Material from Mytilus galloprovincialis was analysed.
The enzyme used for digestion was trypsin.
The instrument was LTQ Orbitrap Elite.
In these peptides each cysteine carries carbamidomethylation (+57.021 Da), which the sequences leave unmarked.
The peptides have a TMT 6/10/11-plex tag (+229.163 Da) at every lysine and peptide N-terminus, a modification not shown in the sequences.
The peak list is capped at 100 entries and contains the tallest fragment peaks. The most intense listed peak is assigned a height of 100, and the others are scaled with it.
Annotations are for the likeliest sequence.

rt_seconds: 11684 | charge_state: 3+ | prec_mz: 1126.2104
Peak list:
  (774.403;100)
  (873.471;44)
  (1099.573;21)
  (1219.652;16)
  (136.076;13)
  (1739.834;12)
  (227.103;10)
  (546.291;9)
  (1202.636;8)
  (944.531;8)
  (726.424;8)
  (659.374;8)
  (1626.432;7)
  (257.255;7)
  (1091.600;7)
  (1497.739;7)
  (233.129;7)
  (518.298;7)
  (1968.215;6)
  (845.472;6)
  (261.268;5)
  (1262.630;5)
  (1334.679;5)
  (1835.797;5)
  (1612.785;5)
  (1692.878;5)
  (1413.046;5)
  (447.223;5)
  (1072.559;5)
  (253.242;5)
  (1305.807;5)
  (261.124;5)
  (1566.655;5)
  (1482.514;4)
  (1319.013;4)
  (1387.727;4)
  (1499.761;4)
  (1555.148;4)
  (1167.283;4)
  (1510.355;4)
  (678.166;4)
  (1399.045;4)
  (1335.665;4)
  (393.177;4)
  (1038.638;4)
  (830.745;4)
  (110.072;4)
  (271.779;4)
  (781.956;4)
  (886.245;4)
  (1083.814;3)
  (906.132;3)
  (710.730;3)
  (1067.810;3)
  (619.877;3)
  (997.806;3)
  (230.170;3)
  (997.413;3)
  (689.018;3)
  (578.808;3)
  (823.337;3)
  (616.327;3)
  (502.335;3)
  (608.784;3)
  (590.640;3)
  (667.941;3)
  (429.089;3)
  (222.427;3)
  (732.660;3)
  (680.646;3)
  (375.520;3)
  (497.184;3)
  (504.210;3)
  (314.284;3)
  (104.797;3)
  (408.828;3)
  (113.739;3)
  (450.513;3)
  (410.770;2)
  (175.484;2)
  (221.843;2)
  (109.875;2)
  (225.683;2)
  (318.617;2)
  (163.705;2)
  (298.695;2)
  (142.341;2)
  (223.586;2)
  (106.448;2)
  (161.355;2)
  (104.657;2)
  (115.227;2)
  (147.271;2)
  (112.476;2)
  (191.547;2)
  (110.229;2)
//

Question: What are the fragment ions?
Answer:
- y4, 502.34
- y6, 726.42
- y8, 944.53
- y9, 1091.60
- y10, 1219.65
- y11, 1334.68
- y12, 1497.74
- b2, 447.22
- b3, 546.29
- b4, 659.37
- b5, 774.40
- b6, 873.47
- b8, 1099.57
- b9, 1262.63
- y10-NH3, 1202.64
- a3, 518.30
- a6, 845.47
- int PE, 227.10
- int YP-CO, 233.13
- int YP, 261.12
- int PYDQ, 504.21
- H immonium, 110.07
- Y immonium, 136.08
- cleaved tag, 230.17

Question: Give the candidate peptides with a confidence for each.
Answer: GCVLDVPEYPYDQNYDQFAFHSLLTR
Reliability: firm, 99%

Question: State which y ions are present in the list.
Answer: y4, y6, y8, y9, y10, y11 and y12.

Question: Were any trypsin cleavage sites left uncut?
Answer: No site was missed.